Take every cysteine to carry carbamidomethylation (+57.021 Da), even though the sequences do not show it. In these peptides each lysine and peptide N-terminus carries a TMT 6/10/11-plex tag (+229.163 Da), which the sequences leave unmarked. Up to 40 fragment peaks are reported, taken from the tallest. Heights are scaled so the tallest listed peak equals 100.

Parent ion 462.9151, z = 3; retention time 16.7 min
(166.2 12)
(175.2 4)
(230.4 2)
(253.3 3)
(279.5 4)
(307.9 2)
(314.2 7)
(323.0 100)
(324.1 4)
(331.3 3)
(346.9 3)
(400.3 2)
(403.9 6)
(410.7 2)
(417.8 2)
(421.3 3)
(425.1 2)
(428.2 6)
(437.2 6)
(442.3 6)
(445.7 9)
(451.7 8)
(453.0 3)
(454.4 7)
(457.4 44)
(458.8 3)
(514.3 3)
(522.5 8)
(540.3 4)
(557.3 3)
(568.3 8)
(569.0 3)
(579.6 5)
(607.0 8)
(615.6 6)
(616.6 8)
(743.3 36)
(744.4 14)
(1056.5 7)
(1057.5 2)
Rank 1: GLNNDSPERR
Estimated confidence: 99%
Elemental formula: C53[13C]4H96N19[15N]O20
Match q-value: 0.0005
Protein match: SLIT-ROBO Rho GTPase-activating protein 1 (Srgap1, Q91Z69)
Residues whose order the peaks leave open: G1-L2, N4-D5, P7-E8
Fragment assignments:
(166.2 12) y2++
(175.2 4) y1
(230.4 2) none
(253.3 3) none
(279.5 4) none
(307.9 2) none
(314.2 7) none
(323.0 100) y5++
(324.1 4) none
(331.3 3) y2
(346.9 3) none
(400.3 2) b2
(403.9 6) none
(410.7 2) none
(417.8 2) none
(421.3 3) none
(425.1 2) none
(428.2 6) none
(437.2 6) y7++
(442.3 6) y3-H2O
(445.7 9) none
(451.7 8) none
(453.0 3) none
(454.4 7) none
(457.4 44) none
(458.8 3) none
(514.3 3) b3
(522.5 8) none
(540.3 4) y4-NH3
(557.3 3) y4
(568.3 8) none
(569.0 3) none
(579.6 5) none
(607.0 8) b9++
(615.6 6) none
(616.6 8) none
(743.3 36) b5
(744.4 14) b5 isotope
(1056.5 7) b8
(1057.5 2) b8 isotope

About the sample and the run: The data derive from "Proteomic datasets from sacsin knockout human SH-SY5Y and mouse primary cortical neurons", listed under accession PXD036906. The sample was taken from Mus musculus. The proteins were cleaved with trypsin. Method used for fragmentation: CID. Fragment masses are of low resolution, good to about 0.5 m/z.